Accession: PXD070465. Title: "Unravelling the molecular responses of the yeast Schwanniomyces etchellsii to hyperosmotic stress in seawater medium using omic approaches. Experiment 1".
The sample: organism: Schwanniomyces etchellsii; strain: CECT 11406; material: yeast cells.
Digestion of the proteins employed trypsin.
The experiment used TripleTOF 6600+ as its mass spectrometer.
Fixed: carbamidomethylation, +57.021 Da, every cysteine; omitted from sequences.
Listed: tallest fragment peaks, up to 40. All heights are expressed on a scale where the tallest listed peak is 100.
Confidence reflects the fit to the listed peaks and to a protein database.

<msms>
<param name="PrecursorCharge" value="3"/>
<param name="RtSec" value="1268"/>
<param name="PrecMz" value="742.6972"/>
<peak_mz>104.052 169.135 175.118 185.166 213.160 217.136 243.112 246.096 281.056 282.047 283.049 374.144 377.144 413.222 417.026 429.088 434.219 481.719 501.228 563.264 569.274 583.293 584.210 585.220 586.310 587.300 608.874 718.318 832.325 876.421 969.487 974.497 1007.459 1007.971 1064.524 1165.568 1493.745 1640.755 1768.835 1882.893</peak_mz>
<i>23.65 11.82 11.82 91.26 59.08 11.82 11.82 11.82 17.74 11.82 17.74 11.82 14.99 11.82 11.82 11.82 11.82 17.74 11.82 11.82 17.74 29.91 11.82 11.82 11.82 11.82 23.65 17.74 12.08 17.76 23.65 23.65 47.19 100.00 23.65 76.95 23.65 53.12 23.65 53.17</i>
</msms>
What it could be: {"VLMNQFNDVPVYDKETGEK": 0.90}
Formula: C98H152N24O33S
Theoretical neutral mass: 2225.0674 Da
Precursor error: +1.0 ppm
Backbone bonds with an ion: 7 of 18
Precursor neutral mass: 2225.070 Da
Stretches of unproven order: V1-L2, F6-V9, P10-K14, T16-K19
Interpreted peaks: 104.052 = imm M, 185.166 = a_2, 213.160 = b_2, 377.144 = internal FND, 434.219 = y_4, 563.264 = y_5, 569.274 = b_5-NH3, 583.293 = y_10++, 586.310 = b_5, 876.421 = y_15-NH3++, 1007.459 = y_17++, 1165.568 = y_10, 1640.755 = y_14, 1768.835 = y_15, 1882.893 = y_16